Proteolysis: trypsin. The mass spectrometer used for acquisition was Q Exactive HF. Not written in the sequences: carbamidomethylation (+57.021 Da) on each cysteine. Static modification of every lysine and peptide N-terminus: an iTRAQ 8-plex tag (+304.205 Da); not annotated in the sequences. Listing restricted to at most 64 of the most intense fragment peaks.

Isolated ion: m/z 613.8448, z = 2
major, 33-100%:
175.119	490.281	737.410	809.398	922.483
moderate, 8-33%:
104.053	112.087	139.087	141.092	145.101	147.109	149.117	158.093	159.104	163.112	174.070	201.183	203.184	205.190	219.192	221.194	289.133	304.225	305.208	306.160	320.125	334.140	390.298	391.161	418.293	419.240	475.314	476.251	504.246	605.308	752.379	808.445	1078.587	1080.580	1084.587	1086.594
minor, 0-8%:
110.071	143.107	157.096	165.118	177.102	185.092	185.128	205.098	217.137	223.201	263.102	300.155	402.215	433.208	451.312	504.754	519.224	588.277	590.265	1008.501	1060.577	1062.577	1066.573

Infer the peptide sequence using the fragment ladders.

The precursor is at m/z 613.8448, its charge is 2+, and its neutral mass is 1225.675 Da.

y series | from C-terminus | start H2O + H+ (19.018):
y1 175.119: +156.101 = R
y2 306.160: +131.041 = M
y3 419.240: +113.080 = L/I
y4 490.281: +71.041 = A
y5 605.308: +115.027 = D
y6 752.379: +147.071 = F
y7 809.398: +57.019 = G
Step from the final y ion to the whole peptide (MH+): 417.28 = L/I with the terminal +304.21

Stepping through the b ions from the N-terminus, beginning from a proton (1.007):
b1 418.293: +417.286 = L/I with the terminal +304.21
b2 475.314: +57.021 = G
b4 737.410: +262.096 = a mass that would fit D + F, or M + M
b5 808.445: +71.035 = A
(MH+ - H2O) less the final b ion: 400.23 = an open gap

The peptide in the match is IGFDAIMR, at 1225.680 Da by calculation. The masses do not tell L from I, so that choice is not read from the ladders.

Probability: 0.99
Annotated peaks: y1 175.119, y2 306.160, y3 419.240, y4 490.281, y5 605.308, y6 752.379, y7 809.398, b1 418.293, b2 475.314, b4 737.410, b5 808.445, y1-NH3 158.093, y2-NH3 289.133, y3-NH3 402.215, y5-NH3 588.277, a1 390.298, int. GF-CO 177.102, int. AI 185.128, int. GF 205.098, int. FD 263.102, int. DAI 300.155, int. GFD 320.125, int. FDA 334.140, int. GFDA 391.161, imm. M 104.053, imm. R-NH3 112.087